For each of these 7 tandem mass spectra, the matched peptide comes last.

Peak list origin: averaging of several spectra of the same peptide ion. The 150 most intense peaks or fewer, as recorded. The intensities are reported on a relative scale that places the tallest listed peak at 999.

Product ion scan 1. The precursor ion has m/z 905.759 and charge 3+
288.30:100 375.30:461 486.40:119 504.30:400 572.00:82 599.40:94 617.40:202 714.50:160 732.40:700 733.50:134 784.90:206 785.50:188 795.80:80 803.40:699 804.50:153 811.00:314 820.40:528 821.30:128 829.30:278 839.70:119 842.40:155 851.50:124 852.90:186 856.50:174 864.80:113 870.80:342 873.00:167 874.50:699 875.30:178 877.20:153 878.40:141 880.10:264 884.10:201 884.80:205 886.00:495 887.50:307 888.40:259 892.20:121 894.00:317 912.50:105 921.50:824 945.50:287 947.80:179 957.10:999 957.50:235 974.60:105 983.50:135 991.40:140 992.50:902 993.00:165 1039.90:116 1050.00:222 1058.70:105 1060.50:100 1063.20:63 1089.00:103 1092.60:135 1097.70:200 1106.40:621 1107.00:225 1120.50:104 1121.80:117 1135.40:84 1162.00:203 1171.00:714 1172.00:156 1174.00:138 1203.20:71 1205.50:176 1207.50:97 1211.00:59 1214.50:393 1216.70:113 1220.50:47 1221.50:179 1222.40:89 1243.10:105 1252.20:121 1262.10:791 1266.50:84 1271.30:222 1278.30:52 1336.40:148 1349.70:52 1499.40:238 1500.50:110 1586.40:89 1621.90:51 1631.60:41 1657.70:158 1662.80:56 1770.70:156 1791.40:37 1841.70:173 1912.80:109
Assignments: y2 +IR = 288.30; y3 +S = 375.30; y5 +LE = 617.40; y6 +D = 732.40; y7 +A = 803.40; y8 +A = 874.50; y9 +A = 945.50; y10 +L = 1058.70; y23++ = 1252.20; b9 = 991.40; b10 +T = 1092.60; b11 +E = 1221.50; b15 = 1657.70; b15++ = 829.30; b16 +L = 1770.70; b16++ = 886.00; b17 +A = 1841.70; b17++ = 921.50; b18 +A = 1912.80; b18++ = 957.10; b19++ +A = 992.50; b20++ +D = 1050.00; b22++ +LE = 1171.00; b23++ +S = 1214.50; b24++ +I = 1271.30; y5-H2O = 599.40; y8-H2O = 856.50; y22-H2O++ = 1207.50; y23-H2O++ = 1243.10; b14-H2O++ = 784.90; b15-H2O++ = 820.40; b17-H2O++ = 912.50; b19-H2O++ = 983.50; b22-H2O++ = 1162.00; b23-H2O++ = 1205.50; b24-H2O++ = 1262.10; y4 or b5 = 504.30; b21-H2O++ or y20-H2O++ = 1097.70; y20++ or b21++ = 1106.40; y12 or y22++ = 1216.70; y6 iso1 = 733.50; y7 iso1 = 804.50; b11 iso1 = 1222.40
Top hit: VIAGYDEENTEDYSALAAADLESIR
Posterior probability: 99%
Calculated mass: 2714.2559 Da
Bonds covered: 13 of 24
Source protein: Probable ADP-ribosylation factor-binding protein C1F3.05 (SPAC1F3.05, Q10410)
Position in protein: 205-229
Order taken from the database: V1-I2, A3-N9, D12-A15, L21-E22

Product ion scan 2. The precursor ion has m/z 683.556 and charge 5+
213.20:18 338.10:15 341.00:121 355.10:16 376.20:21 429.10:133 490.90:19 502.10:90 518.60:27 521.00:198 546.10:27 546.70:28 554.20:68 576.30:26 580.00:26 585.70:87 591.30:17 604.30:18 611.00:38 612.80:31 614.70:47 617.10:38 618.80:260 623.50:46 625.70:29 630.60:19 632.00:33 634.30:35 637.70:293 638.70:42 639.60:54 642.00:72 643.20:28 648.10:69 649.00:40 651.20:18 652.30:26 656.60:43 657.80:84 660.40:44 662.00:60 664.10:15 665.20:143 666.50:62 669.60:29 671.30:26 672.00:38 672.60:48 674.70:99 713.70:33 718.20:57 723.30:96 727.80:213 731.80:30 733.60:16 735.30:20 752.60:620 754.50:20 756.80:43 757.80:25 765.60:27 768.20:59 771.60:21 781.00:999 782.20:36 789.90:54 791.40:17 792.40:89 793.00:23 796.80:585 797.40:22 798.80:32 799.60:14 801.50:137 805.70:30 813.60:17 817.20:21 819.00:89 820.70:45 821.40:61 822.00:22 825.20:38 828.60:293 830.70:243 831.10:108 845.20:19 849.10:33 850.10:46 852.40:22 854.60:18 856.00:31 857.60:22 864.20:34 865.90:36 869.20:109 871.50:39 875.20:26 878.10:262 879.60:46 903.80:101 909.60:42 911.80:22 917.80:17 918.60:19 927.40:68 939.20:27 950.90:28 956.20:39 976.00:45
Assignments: y13++ = 752.60; y14++ +G = 781.00; y15++ +V = 830.70; y20+++ = 727.80; y23+++ +SVS = 819.00; b3 +VLY = 376.20; b17++ = 828.60; b18++ +V = 878.10; b18-H2O++ = 869.20
Top hit: VLYLGAANGTSVSHVADVVGPEGLVYAVEFSHR
Posterior probability: 99%
Calculated mass: 3412.7416 Da
Bonds covered: 7 of 32
Source protein: rRNA 2'-O-methyltransferase fibrillarin (fib1, P35551)
Position in protein: 151-183
Order taken from the database: V1-Y3, L4-T10, S11-S13, H14-D17, P21-R33

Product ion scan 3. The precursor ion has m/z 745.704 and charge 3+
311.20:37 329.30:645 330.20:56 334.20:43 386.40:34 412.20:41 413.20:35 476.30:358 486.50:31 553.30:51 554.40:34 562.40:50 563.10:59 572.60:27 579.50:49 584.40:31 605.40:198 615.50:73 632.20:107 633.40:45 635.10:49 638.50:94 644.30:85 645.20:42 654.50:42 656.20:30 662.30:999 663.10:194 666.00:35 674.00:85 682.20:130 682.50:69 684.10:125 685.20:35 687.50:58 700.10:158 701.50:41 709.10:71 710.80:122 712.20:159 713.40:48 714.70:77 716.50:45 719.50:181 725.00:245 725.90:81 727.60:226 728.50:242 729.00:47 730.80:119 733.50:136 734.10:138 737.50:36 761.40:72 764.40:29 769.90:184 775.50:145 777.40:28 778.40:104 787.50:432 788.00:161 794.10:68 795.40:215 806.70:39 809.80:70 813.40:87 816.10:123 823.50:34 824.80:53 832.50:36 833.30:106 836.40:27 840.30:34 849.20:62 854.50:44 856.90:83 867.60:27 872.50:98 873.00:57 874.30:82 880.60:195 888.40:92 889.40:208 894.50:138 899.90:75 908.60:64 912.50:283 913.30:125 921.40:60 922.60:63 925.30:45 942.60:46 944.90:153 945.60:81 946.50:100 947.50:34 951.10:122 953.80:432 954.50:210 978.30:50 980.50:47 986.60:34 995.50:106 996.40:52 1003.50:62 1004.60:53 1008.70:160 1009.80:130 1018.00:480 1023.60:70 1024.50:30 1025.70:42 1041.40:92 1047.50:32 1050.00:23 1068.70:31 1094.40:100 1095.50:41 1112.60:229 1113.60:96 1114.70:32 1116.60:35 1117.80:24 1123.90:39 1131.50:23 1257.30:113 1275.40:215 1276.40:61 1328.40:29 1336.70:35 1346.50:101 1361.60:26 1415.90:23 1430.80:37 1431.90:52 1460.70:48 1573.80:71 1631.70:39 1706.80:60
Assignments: y3 +PGR = 329.30; y4 +M[Oxidation] = 476.30; y5 +E = 605.40; y6 +G = 662.30; y7 +L = 775.50; y8 +N = 889.40; y10++ +YA = 562.40; y13++ +VEA = 712.20; y15++ +EL = 833.30; y19++ = 1018.00; b8 = 813.40; b9 +V = 912.50; b10 +E = 1041.40; b11 +A = 1112.60; b12++ +Y = 638.50; b13 +A = 1346.50; b13++ = 674.00; b14 +N = 1460.70; b14++ = 730.80; b15 +L = 1573.80; b15++ = 787.50; b16++ +G = 816.10; y3-H2O = 311.20; y6-H2O = 644.30; b8-H2O = 795.40; b9-H2O = 894.50; b15-H2O++ = 778.40; b17++ or y16-H2O++ = 880.60; y18++ or b18++ = 953.80; y6-H2O iso1 = 645.20; b11 iso1 = 1113.60
Top hit: TVEGALELVEAYANLGEM[Oxidation]PGR
Posterior probability: 99%
Calculated mass: 2234.0889 Da
Bonds covered: 13 of 20
Source protein: TPR repeat-containing protein C19B12.01 (SPAC19B12.01, O36033)
Position in protein: 752-772
Order taken from the database: T1-V2, E3-L6, E7-L8, P19-R21

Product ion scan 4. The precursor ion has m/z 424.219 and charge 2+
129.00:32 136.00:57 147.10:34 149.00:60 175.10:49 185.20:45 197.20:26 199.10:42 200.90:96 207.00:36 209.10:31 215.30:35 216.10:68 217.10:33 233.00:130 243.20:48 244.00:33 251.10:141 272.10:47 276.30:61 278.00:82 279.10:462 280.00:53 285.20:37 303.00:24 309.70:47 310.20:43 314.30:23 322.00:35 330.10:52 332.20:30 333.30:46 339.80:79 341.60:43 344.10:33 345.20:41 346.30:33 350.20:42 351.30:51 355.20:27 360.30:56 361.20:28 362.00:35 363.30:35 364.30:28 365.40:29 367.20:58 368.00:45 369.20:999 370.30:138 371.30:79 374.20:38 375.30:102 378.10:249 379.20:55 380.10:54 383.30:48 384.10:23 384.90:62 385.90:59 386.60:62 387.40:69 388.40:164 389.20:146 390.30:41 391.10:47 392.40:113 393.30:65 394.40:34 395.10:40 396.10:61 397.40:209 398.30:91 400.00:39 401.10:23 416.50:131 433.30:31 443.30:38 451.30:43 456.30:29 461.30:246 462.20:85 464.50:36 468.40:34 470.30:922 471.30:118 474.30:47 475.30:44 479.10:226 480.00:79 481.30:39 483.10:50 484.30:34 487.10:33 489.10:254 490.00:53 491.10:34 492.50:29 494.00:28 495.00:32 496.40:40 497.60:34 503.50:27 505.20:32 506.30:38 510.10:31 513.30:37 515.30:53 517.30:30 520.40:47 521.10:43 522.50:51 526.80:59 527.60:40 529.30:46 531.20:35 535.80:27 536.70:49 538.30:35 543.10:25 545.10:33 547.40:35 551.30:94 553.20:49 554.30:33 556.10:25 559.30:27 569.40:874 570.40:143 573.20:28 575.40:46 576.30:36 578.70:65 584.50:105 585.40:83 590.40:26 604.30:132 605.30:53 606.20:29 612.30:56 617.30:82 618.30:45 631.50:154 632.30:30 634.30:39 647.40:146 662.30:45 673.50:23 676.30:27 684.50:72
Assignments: y1 +R = 175.10; y3 +PP = 369.20; y4 +T = 470.30; y5 +V = 569.40; b2 +YD = 279.10; b3 +V = 378.10; b4 +T = 479.10; y5-H2O = 551.30; a2 = 251.10; a3 = 350.20; y3 iso1 = 370.30; b3 iso1 = 379.20; y4 iso1 = 471.30; b4 iso1 = 480.00; y5 iso1 = 570.40
Top hit: YDVTPPR
Posterior probability: 99%
Calculated mass: 846.4236 Da
Bonds covered: 4 of 6
Source protein: Translation initiation factor eIF2B subunit delta (tif224, Q09924)
Position in protein: 432-438
Order taken from the database: Y1-D2

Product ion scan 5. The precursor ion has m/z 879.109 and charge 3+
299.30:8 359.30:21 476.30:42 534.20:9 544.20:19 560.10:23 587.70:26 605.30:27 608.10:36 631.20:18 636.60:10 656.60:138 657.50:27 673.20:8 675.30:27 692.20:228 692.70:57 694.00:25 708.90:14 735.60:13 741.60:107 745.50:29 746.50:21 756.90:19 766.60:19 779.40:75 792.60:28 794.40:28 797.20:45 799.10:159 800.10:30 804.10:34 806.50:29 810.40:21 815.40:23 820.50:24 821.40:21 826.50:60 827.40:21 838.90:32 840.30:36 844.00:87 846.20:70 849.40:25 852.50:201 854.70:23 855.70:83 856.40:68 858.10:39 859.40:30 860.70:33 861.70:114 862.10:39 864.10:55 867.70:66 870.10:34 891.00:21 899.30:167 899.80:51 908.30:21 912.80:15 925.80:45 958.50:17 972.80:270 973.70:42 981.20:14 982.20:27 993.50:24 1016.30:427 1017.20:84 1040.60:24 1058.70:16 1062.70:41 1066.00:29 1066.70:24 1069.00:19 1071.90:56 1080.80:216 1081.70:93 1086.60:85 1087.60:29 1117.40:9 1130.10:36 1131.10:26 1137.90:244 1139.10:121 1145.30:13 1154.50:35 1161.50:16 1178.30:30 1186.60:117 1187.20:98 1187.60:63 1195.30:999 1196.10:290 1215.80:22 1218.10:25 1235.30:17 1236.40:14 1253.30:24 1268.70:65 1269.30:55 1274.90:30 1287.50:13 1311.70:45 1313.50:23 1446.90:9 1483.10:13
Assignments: y3 +IVK = 359.30; y7 = 745.50; y10 +PED = 1086.60; y12 +PK = 1311.70; y12++ = 656.60; y14++ +VA = 741.60; y15++ +D = 799.10; y16++ +I = 855.70; y17++ +S = 899.30; y18++ +F = 972.80; y19++ +S = 1016.30; y20++ +E = 1080.80; y21++ +D = 1137.90; y22++ +N = 1195.30; y23++ +F = 1268.70; b4 = 476.30; b5 +E = 605.30; b10 = 1154.50; b6-NH3 = 675.30; b6 or y13++ = 692.20; y10 iso1 = 1087.60
Top hit: VFNDESFSIDVAPKPEDELSGIVK
Posterior probability: 99%
Calculated mass: 2634.3065 Da
Bonds covered: 14 of 23
Source protein: Siderophore iron transporter 1 (str1, O74395)
Position in protein: 57-80
Order taken from the database: V11-A12, P13-K14, P15-D17, E18-G21, I22-K24

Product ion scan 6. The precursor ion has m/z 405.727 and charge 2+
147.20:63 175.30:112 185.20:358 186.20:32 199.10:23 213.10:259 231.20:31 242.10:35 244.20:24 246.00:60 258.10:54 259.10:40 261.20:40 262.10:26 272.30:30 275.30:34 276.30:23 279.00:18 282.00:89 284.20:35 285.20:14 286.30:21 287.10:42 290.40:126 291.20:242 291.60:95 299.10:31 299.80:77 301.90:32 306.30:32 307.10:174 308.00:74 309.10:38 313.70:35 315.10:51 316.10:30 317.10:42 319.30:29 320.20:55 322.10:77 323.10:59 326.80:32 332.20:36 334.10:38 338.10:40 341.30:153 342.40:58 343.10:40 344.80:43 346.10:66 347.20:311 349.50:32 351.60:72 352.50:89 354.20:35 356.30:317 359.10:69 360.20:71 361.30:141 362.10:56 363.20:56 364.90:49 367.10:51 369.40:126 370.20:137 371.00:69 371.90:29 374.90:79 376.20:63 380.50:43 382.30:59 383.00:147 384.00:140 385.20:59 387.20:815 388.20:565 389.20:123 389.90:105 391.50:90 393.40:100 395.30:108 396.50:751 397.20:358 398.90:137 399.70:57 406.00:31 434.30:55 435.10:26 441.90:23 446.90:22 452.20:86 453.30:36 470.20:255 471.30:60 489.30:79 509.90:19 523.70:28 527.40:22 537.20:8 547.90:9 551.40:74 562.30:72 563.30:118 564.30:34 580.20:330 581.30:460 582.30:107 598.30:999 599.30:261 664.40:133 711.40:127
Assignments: y1 +K = 147.20; y2 +H = 284.20; y5 +QEG = 598.30; y6 +L = 711.40; y6++ = 356.30; b2 +VL = 213.10; b5 +QEG = 527.40; b6 +H = 664.40; a2 = 185.20; y3 or b3 = 341.30; b4-H2O or y4-H2O = 452.20; y4 or b4 = 470.20; parent-H2O++ = 396.50; y5 iso1 = 599.30
Top hit: VLQEGHK
Posterior probability: 95%
Calculated mass: 809.4396 Da
Bonds covered: 4 of 6
Source protein: Endocytosis protein end4 (end4, Q9P6L5)
Position in protein: 79-85
Order taken from the database: Q3-G5

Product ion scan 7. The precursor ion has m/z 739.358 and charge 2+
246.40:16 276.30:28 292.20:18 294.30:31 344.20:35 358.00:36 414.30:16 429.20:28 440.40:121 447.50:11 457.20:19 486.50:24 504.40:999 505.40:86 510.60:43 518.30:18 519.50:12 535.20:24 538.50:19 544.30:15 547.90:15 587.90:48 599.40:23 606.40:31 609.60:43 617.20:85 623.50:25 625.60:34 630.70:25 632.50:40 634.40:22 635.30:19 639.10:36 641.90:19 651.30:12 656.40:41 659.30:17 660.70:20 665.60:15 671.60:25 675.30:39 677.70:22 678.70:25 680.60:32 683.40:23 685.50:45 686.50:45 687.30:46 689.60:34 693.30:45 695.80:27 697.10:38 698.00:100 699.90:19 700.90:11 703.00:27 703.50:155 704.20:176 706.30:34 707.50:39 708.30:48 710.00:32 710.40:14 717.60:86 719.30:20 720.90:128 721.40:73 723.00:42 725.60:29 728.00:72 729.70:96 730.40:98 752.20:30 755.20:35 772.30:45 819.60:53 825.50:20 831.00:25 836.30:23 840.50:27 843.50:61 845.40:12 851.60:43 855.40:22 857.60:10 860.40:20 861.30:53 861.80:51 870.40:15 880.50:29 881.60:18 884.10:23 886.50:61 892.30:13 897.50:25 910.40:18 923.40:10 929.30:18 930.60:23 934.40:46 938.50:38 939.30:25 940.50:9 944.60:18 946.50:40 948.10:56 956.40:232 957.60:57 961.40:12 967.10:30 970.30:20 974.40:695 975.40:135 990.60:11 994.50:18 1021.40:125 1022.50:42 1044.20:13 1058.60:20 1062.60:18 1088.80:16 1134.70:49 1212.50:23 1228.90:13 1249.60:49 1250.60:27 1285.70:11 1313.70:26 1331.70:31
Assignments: y2 +M[Oxidation]K = 294.30; y4 +PI = 504.40; y5 +I = 617.20; y8 +DSD = 934.40; y9 +S = 1021.40; y10 +I = 1134.70; y11 +D = 1249.60; b3 +VED = 344.20; b8 = 861.30; b9 +I = 974.40; b12 +PIM[Oxidation] = 1331.70; y5-H2O = 599.40; b9-H2O = 956.40; b12-H2O = 1313.70; a4 = 429.20; parent-H2O++ = 730.40; y4 iso1 = 505.40; b9-H2O iso1 = 957.60; b9 iso1 = 975.40; y9 iso1 = 1022.50; y11 iso1 = 1250.60
Top hit: VEDISDSDIPIM[Oxidation]K
Posterior probability: 99%
Calculated mass: 1476.7018 Da
Bonds covered: 8 of 12
Source protein: Oxysterol-binding protein homolog C23H4.01c (osh3, O13944)
Position in protein: 415-427
Order taken from the database: V1-E2, D6-D8, P10-I11

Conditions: Species: Schizosaccharomyces pombe. Tandem mass spectra were obtained by CID. Fragment masses are of low resolution, good to about 0.5 m/z.